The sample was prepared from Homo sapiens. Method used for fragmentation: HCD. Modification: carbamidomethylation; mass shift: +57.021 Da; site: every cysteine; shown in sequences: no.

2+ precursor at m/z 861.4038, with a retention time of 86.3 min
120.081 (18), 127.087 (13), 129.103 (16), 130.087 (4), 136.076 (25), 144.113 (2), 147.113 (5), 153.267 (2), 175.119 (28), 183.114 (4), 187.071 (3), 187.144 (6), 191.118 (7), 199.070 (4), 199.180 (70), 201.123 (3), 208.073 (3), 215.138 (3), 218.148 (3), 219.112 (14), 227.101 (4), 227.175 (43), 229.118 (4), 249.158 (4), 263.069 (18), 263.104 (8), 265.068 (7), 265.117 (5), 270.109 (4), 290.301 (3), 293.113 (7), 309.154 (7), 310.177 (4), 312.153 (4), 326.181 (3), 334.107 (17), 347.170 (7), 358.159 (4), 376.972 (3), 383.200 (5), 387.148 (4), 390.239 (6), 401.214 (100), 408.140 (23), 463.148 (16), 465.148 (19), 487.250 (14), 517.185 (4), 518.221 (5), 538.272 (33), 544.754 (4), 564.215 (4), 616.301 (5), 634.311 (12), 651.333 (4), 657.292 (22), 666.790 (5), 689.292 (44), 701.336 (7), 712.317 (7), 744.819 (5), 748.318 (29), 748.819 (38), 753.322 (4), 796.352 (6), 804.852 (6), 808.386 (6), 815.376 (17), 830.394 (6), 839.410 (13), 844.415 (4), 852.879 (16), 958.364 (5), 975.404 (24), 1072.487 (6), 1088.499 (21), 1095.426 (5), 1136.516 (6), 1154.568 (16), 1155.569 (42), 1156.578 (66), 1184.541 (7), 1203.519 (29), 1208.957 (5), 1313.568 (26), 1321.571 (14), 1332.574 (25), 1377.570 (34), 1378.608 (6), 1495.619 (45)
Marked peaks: 175.119 y1 | 401.214 y3 | 538.272 y4 | 701.336 y5 | 815.376 y6 | 975.404 y7 | 1088.499 y8 | 544.754 y8^2 | 1203.519 y9 | 1332.574 y10 | 666.790 y10^2 | 1495.619 y11 | 748.318 y11^2 | 804.852 y12^2 | 227.175 b2 | 390.239 b3 | 634.311 b5 | 1184.541 b9 | 1321.571 b10 | 383.200 y3-H2O | 796.352 y12-NH3^2 | 616.301 b5-H2O | 199.180 a2 | 852.879 precursor-NH3^2 | 201.123 int DL-CO | 227.101 int PE | 229.118 int DL | 265.117 int YE-CO | 293.113 int YE | 358.159 int EDL | 408.140 int YED | 136.076 immonium Y | 748.819 y11^2 13C
First choice: IIYEDLCNYHPER
Estimated confidence: 0.99
Competing matches: none found
PTMs: only the fixed ones; Error: +3.0 ppm; Source protein: BRCA1-associated RING domain protein 1 (BARD1, Q99728); Position in protein: 737-749; Measured neutral mass: 1720.793 Da